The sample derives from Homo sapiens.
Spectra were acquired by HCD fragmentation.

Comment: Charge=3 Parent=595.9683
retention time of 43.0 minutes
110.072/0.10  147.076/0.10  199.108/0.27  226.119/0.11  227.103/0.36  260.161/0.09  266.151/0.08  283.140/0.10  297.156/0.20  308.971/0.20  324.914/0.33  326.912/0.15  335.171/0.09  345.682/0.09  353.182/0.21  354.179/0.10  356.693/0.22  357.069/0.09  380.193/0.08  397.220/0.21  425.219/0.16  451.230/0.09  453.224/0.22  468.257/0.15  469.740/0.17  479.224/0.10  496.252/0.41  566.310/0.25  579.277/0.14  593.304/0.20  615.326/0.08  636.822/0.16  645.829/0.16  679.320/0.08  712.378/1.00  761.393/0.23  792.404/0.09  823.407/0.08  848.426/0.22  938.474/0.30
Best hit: GPQAAAPPASPEPFAHIQ (0.98)
Calculated mass: 1784.8846 Da; Bond coverage: 13 of 17; From protein: Trafficking protein particle complex subunit 12 (TRAPPC12, Q8WVT3); Protein positions: 267-284; Order not fixed by the main ion series: G1-Q3, P8-A9, P11-E12
Explained peaks: 110.072 (imm H) | 147.076 (y1) | 199.108 (internal-PE-CO) | 226.119 (y4-NH3 2+) | 227.103 (internal-PE) | 260.161 (y2) | 266.151 (internal-APP) | 283.140 (b3) | 297.156 (internal-PQA) | 353.182 (internal-PPAS) | 354.179 (b4) | 356.693 (y6 2+) | 380.193 (y3-NH3) | 397.220 (y3) | 425.219 (b5) | 451.230 (y4-NH3) | 453.224 (internal-PFAH) | 468.257 (y4) | 469.740 (y8 2+) | 479.224 (b6-NH3) | 496.252 (b6) | 566.310 (internal-PFAHI) | 579.277 (internal-PPASPE) | 593.304 (b7) | 615.326 (y5) | 636.822 (y12-H2O 2+) | 645.829 (y12 2+) | 679.320 (internal-PEPFAH) | 712.378 (y6) | 761.393 (b9) | 823.407 (y7-H2O) | 848.426 (b10) | 938.474 (y8)